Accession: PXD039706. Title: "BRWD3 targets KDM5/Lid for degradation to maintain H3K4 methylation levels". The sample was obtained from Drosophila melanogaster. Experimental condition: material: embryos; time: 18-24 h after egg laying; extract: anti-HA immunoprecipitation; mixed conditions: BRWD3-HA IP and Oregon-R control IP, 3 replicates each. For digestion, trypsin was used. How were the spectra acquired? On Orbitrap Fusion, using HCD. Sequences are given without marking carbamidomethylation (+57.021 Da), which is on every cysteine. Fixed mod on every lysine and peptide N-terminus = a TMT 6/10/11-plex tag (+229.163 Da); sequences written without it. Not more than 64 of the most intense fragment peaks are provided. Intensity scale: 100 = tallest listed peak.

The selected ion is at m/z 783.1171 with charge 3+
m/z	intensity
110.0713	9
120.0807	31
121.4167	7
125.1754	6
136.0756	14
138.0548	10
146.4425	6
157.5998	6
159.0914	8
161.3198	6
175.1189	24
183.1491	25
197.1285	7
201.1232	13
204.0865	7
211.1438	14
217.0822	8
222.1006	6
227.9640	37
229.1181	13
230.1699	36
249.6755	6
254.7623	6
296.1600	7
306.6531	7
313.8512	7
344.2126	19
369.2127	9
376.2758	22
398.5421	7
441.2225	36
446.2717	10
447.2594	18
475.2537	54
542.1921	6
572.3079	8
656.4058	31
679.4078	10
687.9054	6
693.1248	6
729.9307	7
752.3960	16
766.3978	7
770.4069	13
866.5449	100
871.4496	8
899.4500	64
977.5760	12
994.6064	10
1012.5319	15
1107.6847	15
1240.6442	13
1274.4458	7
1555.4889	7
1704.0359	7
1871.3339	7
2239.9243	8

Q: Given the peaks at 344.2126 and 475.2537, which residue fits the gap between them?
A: The gap is 131.0411, which matches methionine (M), residue mass 131.0405.

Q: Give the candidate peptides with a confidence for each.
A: NMPPTELLDLQPLPISALR
Conf.: confident, 99%
Runners-up: none found

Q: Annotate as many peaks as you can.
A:
ion	m/z
y_1	175.1189
int(PL-28)	183.1491
int(IS)	201.1232
int(PL)	211.1438
int(LD)	229.1181
tag ion	230.1699
int(PPT)	296.1600
b_1	344.2126
int(PISA)	369.2127
y_4	446.2717
a_2	447.2594
b_2	475.2537
b_3	572.3079
y_6	656.4058
b_5-18	752.3960
b_5	770.4069
y_8	866.5449
a_6	871.4496
b_6	899.4500
y_9-17	977.5760
y_9	994.6064
b_7	1012.5319
y_10	1107.6847
b_9	1240.6442